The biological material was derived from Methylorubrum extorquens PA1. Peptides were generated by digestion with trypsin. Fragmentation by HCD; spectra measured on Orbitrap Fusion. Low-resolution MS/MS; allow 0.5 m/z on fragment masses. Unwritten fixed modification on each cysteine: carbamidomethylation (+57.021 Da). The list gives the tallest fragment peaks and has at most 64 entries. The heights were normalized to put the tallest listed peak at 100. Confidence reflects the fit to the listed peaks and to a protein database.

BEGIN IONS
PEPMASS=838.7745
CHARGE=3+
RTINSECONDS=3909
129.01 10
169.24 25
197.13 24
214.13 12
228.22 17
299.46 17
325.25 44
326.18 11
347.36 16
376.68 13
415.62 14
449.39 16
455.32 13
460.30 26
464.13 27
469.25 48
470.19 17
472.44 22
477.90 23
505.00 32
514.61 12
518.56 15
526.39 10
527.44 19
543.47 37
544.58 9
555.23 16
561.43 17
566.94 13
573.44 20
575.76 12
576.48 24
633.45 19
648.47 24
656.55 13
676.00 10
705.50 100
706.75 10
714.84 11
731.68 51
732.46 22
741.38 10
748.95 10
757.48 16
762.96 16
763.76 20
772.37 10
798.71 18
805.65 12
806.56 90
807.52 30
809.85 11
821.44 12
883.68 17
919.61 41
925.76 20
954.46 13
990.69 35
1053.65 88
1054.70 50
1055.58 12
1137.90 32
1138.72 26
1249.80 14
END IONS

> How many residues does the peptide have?
25 residues in total.

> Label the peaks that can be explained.
m/z 460.30: y4
m/z 477.90: b10(2+)
m/z 527.44: b11(2+)
m/z 561.43: y5
m/z 566.94: b12-H2O(2+)
m/z 633.45: y12(2+)
m/z 648.47: y6
m/z 705.50: y7
m/z 731.68: y14(2+)
m/z 762.96: b15(2+)
m/z 798.71: b16(2+)
m/z 806.56: y8
m/z 807.52: y8 iso1
m/z 883.68: b9
m/z 919.61: y9
m/z 954.46: b10
m/z 990.69: y10
m/z 1053.65: b11
m/z 1054.70: b11 iso1
m/z 1137.90: y11
m/z 1138.72: y11 iso1
m/z 1249.80: b13

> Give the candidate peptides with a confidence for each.
GAGLADRNQAVPVQFAITGSTEGVR (0.99)

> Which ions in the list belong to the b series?
b9, b10, b11, b13, b15 and b16.

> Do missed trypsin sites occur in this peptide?
Missed cleavage count: 1; located after R7.

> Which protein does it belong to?
Efflux RND transporter periplasmic adaptor subunit (KEC54_15855, A0AAX3WBK0), residues 470 to 494.

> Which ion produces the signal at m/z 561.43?
The ion observed at m/z 561.43 is y5. It represents the last 5 residues (TEGVR), charge 1+.